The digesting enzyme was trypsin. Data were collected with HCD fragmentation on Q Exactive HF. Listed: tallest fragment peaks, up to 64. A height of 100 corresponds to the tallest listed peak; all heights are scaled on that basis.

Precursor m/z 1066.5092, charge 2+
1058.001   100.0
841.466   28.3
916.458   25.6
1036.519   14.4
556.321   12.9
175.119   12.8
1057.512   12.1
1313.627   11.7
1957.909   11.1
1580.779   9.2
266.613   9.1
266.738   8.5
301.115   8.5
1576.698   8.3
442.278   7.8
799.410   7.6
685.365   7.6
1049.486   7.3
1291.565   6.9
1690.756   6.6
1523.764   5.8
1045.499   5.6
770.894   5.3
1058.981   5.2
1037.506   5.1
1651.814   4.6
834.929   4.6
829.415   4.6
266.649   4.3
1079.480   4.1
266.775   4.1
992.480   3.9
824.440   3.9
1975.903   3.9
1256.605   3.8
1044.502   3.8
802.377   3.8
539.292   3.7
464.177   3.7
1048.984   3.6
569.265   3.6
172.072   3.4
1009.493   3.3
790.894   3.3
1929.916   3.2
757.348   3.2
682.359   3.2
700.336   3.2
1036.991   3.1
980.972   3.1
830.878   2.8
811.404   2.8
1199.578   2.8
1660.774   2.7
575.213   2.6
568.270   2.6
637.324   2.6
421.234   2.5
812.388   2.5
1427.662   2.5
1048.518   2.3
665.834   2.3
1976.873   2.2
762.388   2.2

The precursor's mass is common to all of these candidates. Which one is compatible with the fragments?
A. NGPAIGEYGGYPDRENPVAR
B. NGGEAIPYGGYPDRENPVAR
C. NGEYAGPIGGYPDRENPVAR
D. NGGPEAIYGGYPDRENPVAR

NGEYAGPIGGYPDRENPVAR, labeled C. Matched b and y ions by option: 16 for A, 16 for B, 22 for C and 16 for D.

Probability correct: 0.99
Labelled peaks:
mz,ion
175.12,y1
442.28,y4
556.32,y5
685.37,y6
841.47,y7
637.32,y11++
665.83,y12++
770.89,y14++
799.41,y15++
834.93,y16++
916.46,y17++
980.97,y18++
1009.49,y19++
172.07,b2
301.12,b3
464.18,b4
802.38,b8
1079.48,b11
1291.57,b13
1576.70,b15
1690.76,b16
1957.91,b19
539.29,y5-NH3
824.44,y7-NH3
1036.52,y9-NH3
1199.58,y10-NH3
1256.61,y11-NH3
1313.63,y12-NH3
1523.76,y14-NH3
762.39,y14-NH3++
1580.78,y15-NH3
790.89,y15-NH3++
1651.81,y16-NH3
575.21,b6-NH3
1929.92,a19
1057.51,prec-H2O++
1058.00,prec-NH3++